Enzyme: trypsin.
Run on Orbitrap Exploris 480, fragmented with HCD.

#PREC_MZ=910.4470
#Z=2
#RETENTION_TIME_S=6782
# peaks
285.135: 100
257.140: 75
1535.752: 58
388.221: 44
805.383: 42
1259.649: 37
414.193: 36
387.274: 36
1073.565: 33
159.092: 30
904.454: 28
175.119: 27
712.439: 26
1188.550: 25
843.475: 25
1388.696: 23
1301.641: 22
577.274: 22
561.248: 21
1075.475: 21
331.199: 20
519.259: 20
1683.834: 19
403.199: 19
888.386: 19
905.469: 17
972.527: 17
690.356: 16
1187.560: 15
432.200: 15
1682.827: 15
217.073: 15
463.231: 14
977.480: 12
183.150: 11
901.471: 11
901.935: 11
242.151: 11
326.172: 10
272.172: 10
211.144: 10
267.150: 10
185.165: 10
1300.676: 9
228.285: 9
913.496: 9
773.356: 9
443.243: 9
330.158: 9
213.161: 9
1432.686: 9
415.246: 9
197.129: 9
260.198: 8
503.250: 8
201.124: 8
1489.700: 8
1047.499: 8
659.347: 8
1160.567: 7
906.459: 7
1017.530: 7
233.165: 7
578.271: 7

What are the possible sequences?
1. HFFEWTEMPLDVLR	99%

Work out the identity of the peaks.
* 159.092 = Imm-W
* 175.119 = y1
* 183.150 = int. PL-28
* 185.165 = int. VL-28
* 211.144 = int. PL
* 213.161 = int. VL
* 257.140 = a2
* 285.135 = b2
* 326.172 = int. PLD
* 387.274 = y3
* 414.193 = b3-18
* 432.200 = b3
* 561.248 = b4
* 712.439 = y6
* 843.475 = y7
* 901.935 = precursor-17^2
* 972.527 = y8
* 1073.565 = y9
* 1259.649 = y10
* 1388.696 = y11
* 1535.752 = y12
* 1682.827 = y13
* 1683.834 = y13 M+1

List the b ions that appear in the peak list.
b2, b3 and b4.

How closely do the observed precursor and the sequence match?
Calculated m/z 910.4454 implies an error of +1.7 ppm.

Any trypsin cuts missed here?
No missed cleavages.